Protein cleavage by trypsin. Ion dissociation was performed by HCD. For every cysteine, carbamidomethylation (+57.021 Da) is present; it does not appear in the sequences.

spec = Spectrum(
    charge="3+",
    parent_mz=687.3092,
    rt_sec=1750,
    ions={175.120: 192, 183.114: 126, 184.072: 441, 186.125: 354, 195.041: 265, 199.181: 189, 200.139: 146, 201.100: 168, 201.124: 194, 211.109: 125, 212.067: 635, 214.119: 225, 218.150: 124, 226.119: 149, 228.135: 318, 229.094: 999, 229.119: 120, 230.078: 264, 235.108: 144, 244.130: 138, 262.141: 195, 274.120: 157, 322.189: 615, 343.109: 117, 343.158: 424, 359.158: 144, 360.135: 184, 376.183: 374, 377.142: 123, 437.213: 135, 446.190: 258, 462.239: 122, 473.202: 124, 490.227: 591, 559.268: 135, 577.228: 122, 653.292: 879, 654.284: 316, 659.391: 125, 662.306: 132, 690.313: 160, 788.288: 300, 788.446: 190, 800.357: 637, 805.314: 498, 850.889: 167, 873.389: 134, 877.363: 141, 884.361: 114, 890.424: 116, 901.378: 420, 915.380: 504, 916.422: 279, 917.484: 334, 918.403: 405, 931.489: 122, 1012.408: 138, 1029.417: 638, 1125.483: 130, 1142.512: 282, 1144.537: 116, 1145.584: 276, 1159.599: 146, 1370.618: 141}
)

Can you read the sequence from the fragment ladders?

Converting the precursor at m/z 687.3092 (3+) to neutral mass gives 2058.906 Da.

y ions read from the C-terminal end; the starting point is water plus a proton (19.018):
y2 262.141: +243.123 = perhaps D + K, or R + S (order unknown)
y3 376.183: +114.042 = N
y4 490.227: +114.044 = N
y5 653.292: +163.065 = Y
y6 800.357: +147.065 = F
y7 915.380: +115.023 = D
y8 1029.417: +114.037 = N
y9 1142.512: +113.095 = L/I
y11 1370.618: +228.106 = perhaps D + L/I, or E + V, or M + P (order unknown)
MH+ minus the last y ion: 689.30 = a gap (residues unknown)

b series (read from the N-terminus; start 1.007, a proton):
b2 229.094: +228.087 = perhaps M + P, or N + N (order unknown)
b3 360.135: +131.041 = M
b? 805.314: +445.179 = a gap (residues unknown)
b? 918.403: +113.089 = L/I

Given the precursor mass, the b ion at 360.135 and the y ion at 1370.618 break bonds that are 330.17 apart: a gap (residues unknown)
Given the precursor mass, the b ion at 805.314 and the y ion at 1370.618 break bonds that are 115.01 apart: D

Together the steps give [228.087]M[330.17]DLLNDFYNN[243.123], with each open stretch written as its mass. Leu and Ile weigh the same, so both are written L.

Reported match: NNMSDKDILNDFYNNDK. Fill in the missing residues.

228.087 = NN (calculated 228.086)
330.17 = SDK (calculated 330.154)
243.123 = DK (calculated 243.122)
Peptide mass: 2058.895 Da (calculated).

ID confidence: 0.99
Annotation: {"262.141": "y2 +DK", "376.183": "y3 +N", "490.227": "y4 +N", "653.292": "y5 +Y", "800.357": "y6 +F", "915.380": "y7 +D", "1029.417": "y8 +N", "1142.512": "y9 +L", "1370.618": "y11 +DI", "850.889": "y14++ +SDK", "916.422": "y15++ +M", "229.094": "b2 +NN", "360.135": "b3 +M", "805.314": "b7", "918.403": "b8 +I", "244.130": "y2-H2O", "359.158": "y3-NH3", "473.202": "y4-NH3", "1012.408": "y8-NH3", "1125.483": "y9-NH3", "212.067": "b2-NH3", "343.109": "b3-NH3", "788.288": "b7-NH3", "901.378": "b8-NH3", "201.100": "a2", "200.139": "int LN-CO", "201.124": "int DI-CO", "228.135": "int LN", "229.119": "int DI", "230.078": "int ND", "446.190": "int SDKD"}